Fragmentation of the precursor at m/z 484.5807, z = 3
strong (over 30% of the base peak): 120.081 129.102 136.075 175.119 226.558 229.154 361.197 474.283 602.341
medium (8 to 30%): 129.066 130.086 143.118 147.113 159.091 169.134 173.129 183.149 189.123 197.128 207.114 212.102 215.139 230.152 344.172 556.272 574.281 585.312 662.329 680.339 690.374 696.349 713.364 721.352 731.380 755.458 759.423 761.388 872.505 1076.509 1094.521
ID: GATKSEFEQLWR
How sure: very high, 99%
Lower-ranked matches: none close
Mods: none
Chemical formula: C65H98N18O20
Monoisotopic mass: 1450.7205 Da
Error: -0.1 ppm
Matched intensity: 51%
Bond coverage: 8 of 11
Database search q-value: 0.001
Protein's organism: Fervidobacterium pennivorans
Order not shown by the fragments: G1-A2, T3-K4, S5-E6
Assigned peaks: Imm-F = 120.081, b2 = 129.066, Imm-W = 159.091, y1 = 175.119, b3-H2O = 212.102, y2-NH3 = 344.172, y2 = 361.197, y3 = 474.283, b6-H2O = 556.272, b6 = 574.281, y4-NH3 = 585.312, y4 = 602.341, y10^2 = 662.329, y5-H2O = 713.364, b7 = 721.352, y5 = 731.380, y8-H2O = 1076.509, y8 = 1094.521

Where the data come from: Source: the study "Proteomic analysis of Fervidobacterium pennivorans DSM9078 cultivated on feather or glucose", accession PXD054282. The sample was taken from Fervidobacterium pennivorans DSM 9078. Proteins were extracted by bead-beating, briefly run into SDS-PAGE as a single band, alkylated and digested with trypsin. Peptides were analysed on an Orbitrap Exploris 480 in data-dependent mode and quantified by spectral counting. Conditions of this sample: strain: DSM 9078; genome: CP003260. Digestion enzyme: trypsin. The instrument was Orbitrap Exploris 480.